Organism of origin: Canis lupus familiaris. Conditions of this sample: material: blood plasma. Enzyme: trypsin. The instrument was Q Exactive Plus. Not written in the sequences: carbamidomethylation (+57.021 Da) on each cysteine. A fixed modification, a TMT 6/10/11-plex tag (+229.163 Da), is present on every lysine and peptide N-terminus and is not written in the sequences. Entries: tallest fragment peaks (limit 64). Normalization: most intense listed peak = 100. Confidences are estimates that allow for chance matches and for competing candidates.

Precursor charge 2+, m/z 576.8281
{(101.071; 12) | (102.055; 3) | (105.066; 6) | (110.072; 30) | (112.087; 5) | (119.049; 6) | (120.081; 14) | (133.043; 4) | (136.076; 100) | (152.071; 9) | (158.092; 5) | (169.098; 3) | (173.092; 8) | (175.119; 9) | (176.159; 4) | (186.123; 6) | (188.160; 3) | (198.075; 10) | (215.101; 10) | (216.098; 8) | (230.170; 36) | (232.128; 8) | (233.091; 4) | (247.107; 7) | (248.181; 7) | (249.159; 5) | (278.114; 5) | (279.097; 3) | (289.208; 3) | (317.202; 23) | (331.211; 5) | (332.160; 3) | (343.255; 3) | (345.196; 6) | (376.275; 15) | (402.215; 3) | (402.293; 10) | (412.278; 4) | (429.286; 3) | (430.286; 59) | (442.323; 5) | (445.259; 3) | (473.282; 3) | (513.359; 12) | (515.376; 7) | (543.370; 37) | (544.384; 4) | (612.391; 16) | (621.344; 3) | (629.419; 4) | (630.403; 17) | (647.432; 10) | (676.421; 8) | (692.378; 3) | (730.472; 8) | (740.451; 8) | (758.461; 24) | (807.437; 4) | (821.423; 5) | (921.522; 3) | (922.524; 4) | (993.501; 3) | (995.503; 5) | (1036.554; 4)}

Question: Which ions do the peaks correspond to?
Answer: [(232.128, "y2+ +NV"), (317.202, "b1+ +S"), (430.286, "b2+ +L"), (543.370, "b3+ +I"), (630.403, "b4+ +S"), (758.461, "b5+ +Q"), (921.522, "b6+ +Y"), (215.101, "y2-NH3+"), (412.278, "b2-H2O+"), (612.391, "b4-H2O+"), (740.451, "b5-H2O+"), (289.208, "a1+"), (402.293, "a2+"), (515.376, "a3+"), (216.098, "int. SQ"), (278.114, "int. YN"), (101.071, "immonium Q"), (136.076, "immonium Y"), (230.170, "tag ion")]

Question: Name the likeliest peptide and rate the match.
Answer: {"SLISQYNV": "98%"}

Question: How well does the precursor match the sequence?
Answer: We calculate m/z 576.8267, so the error is +2.4 ppm.

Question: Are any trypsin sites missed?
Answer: Zero missed sites.